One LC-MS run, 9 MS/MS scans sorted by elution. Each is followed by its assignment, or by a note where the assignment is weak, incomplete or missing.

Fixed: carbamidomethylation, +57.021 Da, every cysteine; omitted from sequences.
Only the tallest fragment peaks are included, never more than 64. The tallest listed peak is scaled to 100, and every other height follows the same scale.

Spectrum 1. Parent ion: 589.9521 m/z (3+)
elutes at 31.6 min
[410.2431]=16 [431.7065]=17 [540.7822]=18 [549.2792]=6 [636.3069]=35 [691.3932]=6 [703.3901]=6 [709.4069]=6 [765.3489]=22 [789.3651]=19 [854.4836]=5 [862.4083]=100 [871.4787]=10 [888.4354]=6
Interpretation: ARS[Phospho]LPTTVPESPNYR (prob. 80%); alternatively ARSLPT[Phospho]TVPESPNYR (prob. 5%)
Ions assigned (first sequence): {"b4-H3PO4": 410.2431, "y7^2": 431.7065, "y4": 549.2792, "y5": 636.3069, "b7-H3PO4": 709.4069, "y6": 765.3489, "b7-H2O": 789.3651, "y7": 862.4083, "b8-H2O": 888.4354}

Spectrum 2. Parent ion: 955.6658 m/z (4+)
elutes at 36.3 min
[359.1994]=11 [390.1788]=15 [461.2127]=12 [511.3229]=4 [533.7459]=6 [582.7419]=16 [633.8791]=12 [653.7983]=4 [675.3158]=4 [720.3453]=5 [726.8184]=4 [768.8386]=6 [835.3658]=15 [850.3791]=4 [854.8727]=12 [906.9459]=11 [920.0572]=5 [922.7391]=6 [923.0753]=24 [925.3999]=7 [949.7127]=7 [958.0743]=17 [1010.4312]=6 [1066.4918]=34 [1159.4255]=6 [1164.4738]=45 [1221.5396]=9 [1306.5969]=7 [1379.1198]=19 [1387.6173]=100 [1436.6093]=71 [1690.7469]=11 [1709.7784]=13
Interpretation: NFQAATESVPNSGNIHN[Deamidated]GSLEQTEEPETSSHSPS[Phospho]R (prob. 35%); alternatively NFQAATESVPN[Deamidated]SGNIHNGSLEQTEEPETSSHSPS[Phospho]R (prob. 10%); alternatively NFQAATESVPNSGN[Deamidated]IHNGSLEQTEEPETSSHSPS[Phospho]R (prob. 5%)
Ions assigned (first sequence): {"b3": 390.1788, "b4": 461.2127, "y10-H3PO4^2": 533.7459, "y10^2": 582.7419, "y26^3": 958.0743, "y18-H2O^2": 1010.4312, "y10-H3PO4": 1066.4918, "y10": 1164.4738, "y26-H3PO4^2": 1387.6173, "y26^2": 1436.6093}

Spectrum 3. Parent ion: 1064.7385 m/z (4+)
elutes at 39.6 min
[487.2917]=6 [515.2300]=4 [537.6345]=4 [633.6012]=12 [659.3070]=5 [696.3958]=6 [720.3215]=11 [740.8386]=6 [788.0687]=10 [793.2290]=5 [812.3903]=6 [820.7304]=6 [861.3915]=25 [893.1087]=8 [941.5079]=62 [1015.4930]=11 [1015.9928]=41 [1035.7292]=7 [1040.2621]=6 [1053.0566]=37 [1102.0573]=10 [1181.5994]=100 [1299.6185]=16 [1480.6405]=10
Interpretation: YPASQASRPQSFCPGCPCPGS[Phospho]PGHQAPRPGPSVVDAAGLR isolated at M+2 (prob. 55%)
Ions assigned: {"y5": 487.2917, "y14^2": 696.3958, "b13^2": 740.8386, "y24^3": 820.7304, "y19^2": 941.5079, "y20-H2O^2": 1015.9928, "y22-H3PO4^2": 1053.0566, "y22^2": 1102.0573, "y24-H3PO4^2": 1181.5994}

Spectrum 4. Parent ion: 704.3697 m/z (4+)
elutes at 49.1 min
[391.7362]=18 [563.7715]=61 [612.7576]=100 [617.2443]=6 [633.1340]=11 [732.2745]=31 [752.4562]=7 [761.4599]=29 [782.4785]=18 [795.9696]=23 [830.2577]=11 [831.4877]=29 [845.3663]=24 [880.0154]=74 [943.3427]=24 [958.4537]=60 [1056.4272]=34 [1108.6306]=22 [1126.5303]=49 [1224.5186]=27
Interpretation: SLYHKEEAPAS[Phospho]PLRPLYPQISPLK (prob. 90%)
Modified residues: phosphorylation on S11
Elemental formula: C127H201N32O38P
Theoretical neutral mass: 2813.4517 Da
Error: -0.7 ppm
Ions assigned: {"y7^2": 391.7362, "b10^2": 563.7715, "y13-H2O^2": 752.4562, "y13^2": 761.4599, "y7": 782.4785, "y14-H3PO4^2": 795.9696, "y15-H3PO4^2": 831.4877, "y16-H3PO4^2": 880.0154, "b8": 958.4537, "y20-H3PO4^2": 1108.6306, "b10": 1126.5303}

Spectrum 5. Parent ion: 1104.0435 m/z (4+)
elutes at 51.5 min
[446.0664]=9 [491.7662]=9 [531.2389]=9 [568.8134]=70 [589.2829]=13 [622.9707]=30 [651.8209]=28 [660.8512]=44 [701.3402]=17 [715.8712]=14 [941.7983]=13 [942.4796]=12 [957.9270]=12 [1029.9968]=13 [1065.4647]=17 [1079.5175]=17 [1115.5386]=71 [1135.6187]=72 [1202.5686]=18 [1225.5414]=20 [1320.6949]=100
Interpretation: RFEHGSPSYIQVTSPLSQQVQTQS[Phospho]PTQPSPGPGQALQNVR isolated at M+1 (prob. 25%); alternatively RFEHGSPSYIQVTS[Phospho]PLSQQVQTQSPTQPSPGPGQALQNVR isolated at M+1 (prob. 20%); alternatively RFEHGSPSYIQVTSPLS[Phospho]QQVQTQSPTQPSPGPGQALQNVR isolated at M+1 (prob. 5%)
Ions assigned (first sequence): {"y9^2": 491.7662, "b9^2": 531.2389, "y11^2": 568.8134, "b11^2": 651.8209, "y13^2": 660.8512, "b12^2": 701.3402, "y14-H2O^2": 715.8712, "y13": 1320.6949}

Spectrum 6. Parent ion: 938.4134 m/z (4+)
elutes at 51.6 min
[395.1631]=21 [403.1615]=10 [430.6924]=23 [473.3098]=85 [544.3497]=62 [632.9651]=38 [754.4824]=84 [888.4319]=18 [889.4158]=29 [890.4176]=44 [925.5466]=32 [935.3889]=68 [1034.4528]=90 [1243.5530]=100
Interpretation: YM[Oxidation]AENPTAGVVQEEEEDNLEY[Phospho]DSDGNPIAPTKK isolated at M+1 (prob. 25%); alternatively YM[Oxidation]AENPTAGVVQEEEEDNLEYDS[Phospho]DGNPIAPTKK isolated at M+1 (prob. 20%); alternatively YM[Oxidation]AENPT[Phospho]AGVVQEEEEDNLEYDSDGNPIAPTKK isolated at M+1 (prob. 10%); alternatively Y[Phospho]M[Oxidation]AENPTAGVVQEEEEDNLEYDSDGNPIAPTKK isolated at M+1 (prob. 5%)
Ions assigned (first sequence): {"y4": 473.3098, "y5": 544.3497, "y7": 754.4824, "y9": 925.5466, "y18-H2O^2": 1034.4528}

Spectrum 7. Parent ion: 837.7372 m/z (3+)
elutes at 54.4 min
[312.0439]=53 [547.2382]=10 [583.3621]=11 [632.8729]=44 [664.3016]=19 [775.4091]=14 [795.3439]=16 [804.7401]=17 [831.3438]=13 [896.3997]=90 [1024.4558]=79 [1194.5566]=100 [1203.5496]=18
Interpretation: ALIERPS[Phospho]QNNIGIQTMECSLR isolated at M+1 (prob. 90%)
Modified residues: phosphorylation on S7
Elemental formula: C100H173N32O37PS2
Theoretical neutral mass: 2509.1818 Da
Ions assigned: {"b5": 583.3621, "y5": 664.3016, "y6": 795.3439, "p-H3PO4^3": 804.7401, "y7": 896.3997, "y8": 1024.4558, "y10": 1194.5566, "b10": 1203.5496}

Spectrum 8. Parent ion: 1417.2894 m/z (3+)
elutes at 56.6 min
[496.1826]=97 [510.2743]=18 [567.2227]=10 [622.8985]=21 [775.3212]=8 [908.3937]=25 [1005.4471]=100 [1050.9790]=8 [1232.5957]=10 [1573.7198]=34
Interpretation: ALS[Phospho]SQESKPEHQGLAEPEN[Deamidated]DQLPEEYQQPPPFAPGYC isolated at M+1 (prob. 15%); alternatively ALSSQESKPEHQGLAEPENDQLPEEY[Phospho]QQPPPFAPGYC isolated at M+2 (prob. 5%); alternatively ALSSQES[Phospho]KPEHQGLAEPENDQLPEEYQQPPPFAPGYC isolated at M+2 (prob. 5%); alternatively ALSS[Phospho]QESKPEHQGLAEPENDQLPEEYQQPPPFAPGYC isolated at M+2 (prob. 5%)
Ions assigned (first sequence): {"y4": 496.1826, "internal PPPFA": 510.2743, "b5": 567.2227, "internal PEEYQQ": 775.3212, "y8": 908.3937, "y9": 1005.4471, "b28-H3PO4^2": 1573.7198}

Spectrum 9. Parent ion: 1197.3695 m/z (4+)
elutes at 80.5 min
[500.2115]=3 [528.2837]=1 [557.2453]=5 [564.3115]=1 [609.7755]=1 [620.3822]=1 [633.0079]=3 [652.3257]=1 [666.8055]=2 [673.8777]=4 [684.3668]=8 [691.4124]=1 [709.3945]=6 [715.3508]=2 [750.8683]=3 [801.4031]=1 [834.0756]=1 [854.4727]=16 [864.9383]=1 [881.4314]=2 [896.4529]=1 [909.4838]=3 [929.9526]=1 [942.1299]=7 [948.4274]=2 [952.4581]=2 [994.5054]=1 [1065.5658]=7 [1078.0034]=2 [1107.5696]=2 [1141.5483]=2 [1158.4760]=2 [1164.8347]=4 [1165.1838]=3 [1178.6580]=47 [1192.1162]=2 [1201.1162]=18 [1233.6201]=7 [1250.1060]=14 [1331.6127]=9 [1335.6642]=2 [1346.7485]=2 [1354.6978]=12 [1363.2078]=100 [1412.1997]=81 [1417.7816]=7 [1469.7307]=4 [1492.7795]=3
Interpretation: unidentified

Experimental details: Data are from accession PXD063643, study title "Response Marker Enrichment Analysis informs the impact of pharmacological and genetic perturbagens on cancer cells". The sample was prepared from Homo sapiens. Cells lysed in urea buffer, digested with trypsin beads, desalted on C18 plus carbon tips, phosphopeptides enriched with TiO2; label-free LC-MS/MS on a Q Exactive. Conditions of this sample: strain: HL-60; material: acute myeloid leukaemia cell line cells; health: acute myeloid leukaemia; treatment: cytarabine; dose: 2 µM; time: 2 h; extract: phosphopeptide enrichment (TiO2). For digestion, trypsin was used. The instrument was Q Exactive.